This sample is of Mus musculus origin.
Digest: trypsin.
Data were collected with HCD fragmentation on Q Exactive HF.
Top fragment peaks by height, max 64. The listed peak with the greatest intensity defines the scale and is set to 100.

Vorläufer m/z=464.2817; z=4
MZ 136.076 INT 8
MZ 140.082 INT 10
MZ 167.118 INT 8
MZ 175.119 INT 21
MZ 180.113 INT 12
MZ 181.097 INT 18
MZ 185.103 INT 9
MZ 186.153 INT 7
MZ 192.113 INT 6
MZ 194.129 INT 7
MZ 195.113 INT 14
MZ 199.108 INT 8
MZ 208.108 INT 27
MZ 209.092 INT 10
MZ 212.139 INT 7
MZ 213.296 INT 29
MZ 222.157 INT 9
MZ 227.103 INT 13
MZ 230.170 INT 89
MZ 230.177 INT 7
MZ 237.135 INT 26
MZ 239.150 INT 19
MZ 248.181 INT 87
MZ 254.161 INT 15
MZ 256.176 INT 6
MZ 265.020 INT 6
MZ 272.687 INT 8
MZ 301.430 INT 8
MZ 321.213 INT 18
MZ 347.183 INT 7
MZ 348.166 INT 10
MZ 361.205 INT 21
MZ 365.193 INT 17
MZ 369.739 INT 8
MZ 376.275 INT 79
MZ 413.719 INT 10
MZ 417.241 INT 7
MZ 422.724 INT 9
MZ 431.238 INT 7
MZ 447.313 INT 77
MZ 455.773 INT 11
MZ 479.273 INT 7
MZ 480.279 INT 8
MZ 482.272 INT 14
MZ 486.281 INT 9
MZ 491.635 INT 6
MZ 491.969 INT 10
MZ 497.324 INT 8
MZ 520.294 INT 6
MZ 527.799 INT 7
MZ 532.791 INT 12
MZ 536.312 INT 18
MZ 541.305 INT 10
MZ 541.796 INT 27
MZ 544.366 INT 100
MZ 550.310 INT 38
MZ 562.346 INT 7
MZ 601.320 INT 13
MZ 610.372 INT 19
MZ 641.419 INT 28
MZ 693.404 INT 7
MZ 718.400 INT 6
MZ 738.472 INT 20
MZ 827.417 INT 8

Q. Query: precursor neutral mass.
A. The m/z less the proton mass (1.00728), all multiplied by 4, is 1853.098 Da.

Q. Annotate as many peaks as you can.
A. y(1) = 376.275, y(2) = 447.313, y(3) = 544.366, y(3)^2 = 272.687, y(4) = 641.419, y(4)^2 = 321.213, y(5) = 738.472, y(5)^2 = 369.739, y(7)^2 = 497.324, y(9)^2 = 610.372, y(11)^3 = 491.635, b(4) = 479.273, b(7)^2 = 431.238, b(2)-H2O = 208.108, b(2)-NH3 = 209.092, b(3)-NH3 = 365.193, b(7)-NH3^2 = 422.724, b(9)-NH3^2 = 550.310, internal PP-CO = 167.118, internal PP = 195.113, internal PE-CO = 199.108, internal PE = 227.103, internal PR = 254.161, internal VR = 256.176, internal RPEV = 482.272, tag ion = 230.170, y(11)^3 iso1 = 491.969

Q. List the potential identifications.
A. QPRPRPEVRPPPAK[TMT6plex]
Conf.: secure, 99%